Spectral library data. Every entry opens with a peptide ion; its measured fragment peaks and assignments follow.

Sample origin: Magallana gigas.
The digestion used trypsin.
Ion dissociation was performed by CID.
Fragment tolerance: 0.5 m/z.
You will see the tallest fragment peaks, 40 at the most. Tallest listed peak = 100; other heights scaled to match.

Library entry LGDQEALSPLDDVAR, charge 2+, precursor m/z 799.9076
460.4 6 y4+
575.5 4 y5+
596.3 5 b6-H2O+
614.3 10 b6+
648.4 4 y12-H2O++
666.1 6
683.3 7
685.7 13
686.6 4
692.3 6
709.4 12 b7-H2O+
710.4 7
727.3 31 b7+
728.3 4 b7+ 13C
741.8 5
742.7 4
766.6 5
767.5 4
768.3 4
778.6 8
779.5 6
781.2 8
782.2 16
783.2 4
785.5 72 y7+
786.5 12 y7+ 13C
787.7 5
788.7 4
790.2 33
791.1 16
814.3 4 b8+
872.5 100 y8+
873.5 12 y8+ 13C
985.6 30 y9+
986.7 5 y9+ 13C
1056.6 21 y10+
1057.5 4 y10+ 13C
1139.6 6 b11+
1185.6 6 y11+
1353.5 4
Chance of being right: 0.99

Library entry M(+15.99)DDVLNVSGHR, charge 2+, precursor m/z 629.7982
263.0 8 b2+
369.2 11 y3+
378.1 16 b3+
449.2 7 a4+
456.4 39 y4+
457.3 6 y4+ 13C
477.2 12 b4+
499.0 20 y9++
555.4 16 y5+
556.5 5
567.6 6
572.1 4
575.4 3
583.9 5
584.6 5
588.8 5
589.7 5
590.3 10 b5+
591.3 5 b5+ 13C
597.3 5
598.1 100
599.2 4
611.7 11
612.5 15
613.6 4
619.9 5
620.9 38 precursor-H2O++
621.5 39
669.5 41 y6+
670.5 9 y6+ 13C
782.5 43 y7+
783.6 15 y7+ 13C
785.4 3 b7-H2O+
786.3 6 b7-NH3+
803.5 10 b7+
876.5 3
881.6 15 y8+
882.6 6 y8+ 13C
996.5 6 y9+
1084.4 6 b10+
Chance of being right: 0.99

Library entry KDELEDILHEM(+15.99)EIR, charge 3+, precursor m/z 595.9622
288.3 27 y2+
415.8 28 y6++
528.9 46 y8++
530.2 11
539.3 15
561.3 13
564.1 15 y4+
564.8 11
565.5 12
567.4 15
568.3 13
569.1 32
570.0 24
571.7 10
573.6 30
575.0 91
577.3 28
578.3 54
579.4 17
580.4 11
581.4 23
582.5 25
583.9 42
584.8 24
585.8 16
586.6 60 y9++
587.3 36
588.0 11
654.2 12
693.1 17
694.4 12
730.2 20 b6+
741.6 19
750.0 45 b12++
763.0 12
772.0 26 y12++
778.7 12
797.3 13
829.6 100 y13++
830.5 25
Chance of being right: 0.99